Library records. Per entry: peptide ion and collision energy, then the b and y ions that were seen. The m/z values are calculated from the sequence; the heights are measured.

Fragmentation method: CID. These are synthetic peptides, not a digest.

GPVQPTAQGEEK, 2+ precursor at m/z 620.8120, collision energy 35
m/z: 254.150; Int: 77 (b3)
m/z: 276.155; Int: 15 (y2)
m/z: 382.208; Int: 180 (b4)
m/z: 405.198; Int: 3 (y3)
m/z: 430.211; Int: 7 (y8++)
m/z: 462.219; Int: 47 (y4)
m/z: 479.261; Int: 5 (b5)
m/z: 494.241; Int: 28 (y9++)
m/z: 543.775; Int: 11 (y10++)
m/z: 580.309; Int: 10 (b6)
m/z: 590.278; Int: 35 (y5)
m/z: 592.301; Int: 24 (y11++)
m/z: 651.346; Int: 12 (b7)
m/z: 661.315; Int: 23 (y6)
m/z: 762.363; Int: 30 (y7)
m/z: 779.405; Int: 20 (b8)
m/z: 836.426; Int: 3 (b9)
m/z: 859.416; Int: 999 (y8)
m/z: 965.469; Int: 34 (b10)
m/z: 987.474; Int: 121 (y9)
m/z: 1086.543; Int: 24 (y10)
m/z: 1094.511; Int: 11 (b11)

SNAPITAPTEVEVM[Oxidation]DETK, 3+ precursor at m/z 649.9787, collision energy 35
m/z: 189.105; Int: 1 (y3++)
m/z: 202.082; Int: 82 (b2)
m/z: 248.160; Int: 2 (y2)
m/z: 273.119; Int: 131 (b3)
m/z: 320.136; Int: 3 (y5++)
m/z: 369.671; Int: 13 (y6++)
m/z: 370.172; Int: 6 (b4)
m/z: 377.203; Int: 5 (y3)
m/z: 434.192; Int: 12 (y7++)
m/z: 483.256; Int: 36 (b5)
m/z: 483.726; Int: 36 (y8++)
m/z: 492.230; Int: 19 (y4)
m/z: 548.247; Int: 20 (y9++)
m/z: 584.304; Int: 41 (b6)
m/z: 639.265; Int: 48 (y5)
m/z: 647.298; Int: 1 (y11++)
m/z: 655.341; Int: 13 (b7)
m/z: 682.816; Int: 35 (y12++)
m/z: 733.340; Int: 41 (y13++)
m/z: 738.334; Int: 33 (y6)
m/z: 752.394; Int: 31 (b8)
m/z: 789.882; Int: 67 (y14++)
m/z: 838.408; Int: 999 (y15++)
m/z: 853.441; Int: 25 (b9)
m/z: 867.376; Int: 33 (y7)
m/z: 873.927; Int: 320 (y16++)
m/z: 966.445; Int: 17 (y8)
m/z: 982.484; Int: 19 (b10)
m/z: 1081.552; Int: 14 (b11)
m/z: 1095.487; Int: 5 (y9)
m/z: 1196.535; Int: 2 (y10)
m/z: 1210.595; Int: 7 (b12)
m/z: 1293.588; Int: 4 (y11)
m/z: 1309.663; Int: 1 (b13)
m/z: 1364.625; Int: 1 (y12)

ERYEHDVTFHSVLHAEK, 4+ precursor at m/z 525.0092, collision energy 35
m/z: 147.113; Int: 3 (y1)
m/z: 162.089; Int: 2 (y4+++)
m/z: 225.111; Int: 29 (b3++)
m/z: 239.110; Int: 8 (b5+++)
m/z: 242.629; Int: 62 (y4++)
m/z: 261.817; Int: 14 (y7+++)
m/z: 276.155; Int: 34 (y2)
m/z: 277.452; Int: 16 (b6+++)
m/z: 286.151; Int: 27 (b2)
m/z: 299.171; Int: 25 (y5++)
m/z: 307.503; Int: 27 (y8+++)
m/z: 310.475; Int: 4 (b7+++)
m/z: 344.158; Int: 299 (b8+++)
m/z: 347.193; Int: 74 (y3)
m/z: 356.526; Int: 28 (y9+++)
m/z: 358.162; Int: 409 (b5++)
m/z: 390.208; Int: 43 (y10+++)
m/z: 392.222; Int: 207 (y7++)
m/z: 393.181; Int: 61 (b9+++)
m/z: 415.675; Int: 754 (b6++)
m/z: 423.231; Int: 135 (y11+++)
m/z: 438.867; Int: 374 (b10+++)
m/z: 449.214; Int: 69 (b3)
m/z: 460.751; Int: 146 (y8++)
m/z: 461.574; Int: 85 (y12+++)
m/z: 465.209; Int: 252 (b7++)
m/z: 467.878; Int: 566 (b11+++)
m/z: 484.251; Int: 303 (y4)
m/z: 500.900; Int: 257 (b12+++)
m/z: 507.260; Int: 999 (y13+++)
m/z: 534.285; Int: 25 (y9++)
m/z: 538.595; Int: 41 (b13+++)
m/z: 550.274; Int: 62 (y14+++)
m/z: 578.257; Int: 327 (b4)
m/z: 584.281; Int: 368 (b14+++)
m/z: 584.809; Int: 368 (y10++)
m/z: 589.267; Int: 158 (b9++)
m/z: 597.336; Int: 474 (y5)
m/z: 604.629; Int: 17 (y15+++)
m/z: 607.960; Int: 150 (b15+++)
m/z: 634.343; Int: 400 (y11++)
m/z: 650.975; Int: 824 (b16+++)
m/z: 656.662; Int: 77 (y16+++)
m/z: 657.797; Int: 272 (b10++)
m/z: 691.857; Int: 529 (y12++)
m/z: 696.404; Int: 177 (y6)
m/z: 701.313; Int: 70 (b11++)
m/z: 715.316; Int: 48 (b5)
m/z: 750.847; Int: 36 (b12++)
m/z: 760.386; Int: 22 (y13++)
m/z: 783.436; Int: 352 (y7)
m/z: 807.389; Int: 122 (b13++)
m/z: 824.908; Int: 18 (y14++)
m/z: 830.343; Int: 83 (b6)
m/z: 920.495; Int: 31 (y8)
m/z: 929.411; Int: 11 (b7)
m/z: 975.958; Int: 2 (b16++)
m/z: 984.490; Int: 5 (y16++)
m/z: 1168.611; Int: 2 (y10)
m/z: 1177.527; Int: 39 (b9)

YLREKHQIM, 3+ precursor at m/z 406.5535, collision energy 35
m/z: 150.058; Int: 118 (y1)
m/z: 217.132; Int: 2 (b3++)
m/z: 263.142; Int: 20 (y2)
m/z: 277.155; Int: 9 (b2)
m/z: 328.681; Int: 45 (y5++)
m/z: 345.700; Int: 5 (b5++)
m/z: 391.201; Int: 73 (y3)
m/z: 393.202; Int: 4 (y6++)
m/z: 414.230; Int: 10 (b6++)
m/z: 433.256; Int: 7 (b3)
m/z: 471.253; Int: 33 (y7++)
m/z: 478.259; Int: 116 (b7++)
m/z: 527.795; Int: 54 (y8++)
m/z: 528.260; Int: 54 (y4)
m/z: 534.801; Int: 999 (b8++)
m/z: 562.298; Int: 34 (b4)
m/z: 656.355; Int: 2 (y5)
m/z: 690.393; Int: 13 (b5)
m/z: 785.397; Int: 1 (y6)
m/z: 827.452; Int: 3 (b6)
m/z: 941.499; Int: 1 (y7)
m/z: 955.511; Int: 1 (b7)